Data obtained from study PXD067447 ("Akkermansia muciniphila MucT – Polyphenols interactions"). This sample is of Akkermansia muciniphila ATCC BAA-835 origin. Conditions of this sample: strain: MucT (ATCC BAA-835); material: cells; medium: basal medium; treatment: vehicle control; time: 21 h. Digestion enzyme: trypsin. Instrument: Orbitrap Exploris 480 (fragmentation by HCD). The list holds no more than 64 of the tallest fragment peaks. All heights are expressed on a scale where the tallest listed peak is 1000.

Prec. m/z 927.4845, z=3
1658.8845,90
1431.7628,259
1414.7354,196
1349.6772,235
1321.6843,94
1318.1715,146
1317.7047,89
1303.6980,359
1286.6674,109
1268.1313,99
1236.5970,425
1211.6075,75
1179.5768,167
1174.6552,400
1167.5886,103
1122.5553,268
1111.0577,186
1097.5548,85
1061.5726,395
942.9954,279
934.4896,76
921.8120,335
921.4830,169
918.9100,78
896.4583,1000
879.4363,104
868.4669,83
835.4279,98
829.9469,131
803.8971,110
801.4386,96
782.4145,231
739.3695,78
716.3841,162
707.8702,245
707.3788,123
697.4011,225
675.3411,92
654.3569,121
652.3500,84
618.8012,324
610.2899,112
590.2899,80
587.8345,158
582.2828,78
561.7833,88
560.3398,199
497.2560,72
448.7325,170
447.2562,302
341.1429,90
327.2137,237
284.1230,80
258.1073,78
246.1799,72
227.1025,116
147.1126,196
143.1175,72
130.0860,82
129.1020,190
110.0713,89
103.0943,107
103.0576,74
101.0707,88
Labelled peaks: y1 +K at 147.1126 | y2 +V at 246.1799 | y4 +SN at 447.2562 | y5 +I at 560.3398 | y6 +H at 697.4011 | y10 at 1061.5726 | y11 +I at 1174.6552 | y11 2+ at 587.8345 | y12 +E at 1303.6980 | y12 2+ at 652.3500 | y13 +Q at 1431.7628 | y13 2+ at 716.3841 | y15 2+ +GI at 801.4386 | y16 +G at 1658.8845 | y16 2+ at 829.9469 | y18 2+ +PE at 942.9954 | b3 +AVR at 327.2137 | b6 +PTE at 654.3569 | b7 +Q at 782.4145 | b8 +N at 896.4583 | b8 2+ at 448.7325 | b9 2+ +P at 497.2560 | b10 +E at 1122.5553 | b10 2+ at 561.7833 | b11 +G at 1179.5768 | b11 2+ at 590.2899 | b12 +G at 1236.5970 | b12 2+ at 618.8012 | b13 +I at 1349.6772 | b13 2+ at 675.3411 | b14 2+ +Q at 739.3695 | b15 2+ +E at 803.8971 | b21 2+ at 1111.0577 | b22 2+ +I at 1167.5886 | b24 2+ +SN at 1268.1313 | y1-H2O at 129.1020 | y1-NH3 at 130.0860 | y12-NH3 at 1286.6674 | y13-NH3 at 1414.7354 | y13-H2O 2+ at 707.3788 | y13-NH3 2+ at 707.8702 | y18-NH3 2+ at 934.4896 | b8-NH3 at 879.4363 | b12-NH3 2+ at 610.2899 | a2 at 143.1175 | a8 at 868.4669 | a13 at 1321.6843 | p-H2O 3+ at 921.4830 | p-NH3 3+ at 921.8120 | int(PE) at 227.1025 | int(EQ) at 258.1073 | int(PEG) at 284.1230 | int(NPE) at 341.1429 | immonium Q at 101.0707 | immonium H at 110.0713
Best match: AVRPTEQNPEGGIQEIN[-17.0265]GPIHISNVK
Certainty: leaning, 70%
Runners-up: n/a
Measured neutral mass: 2779.432 Da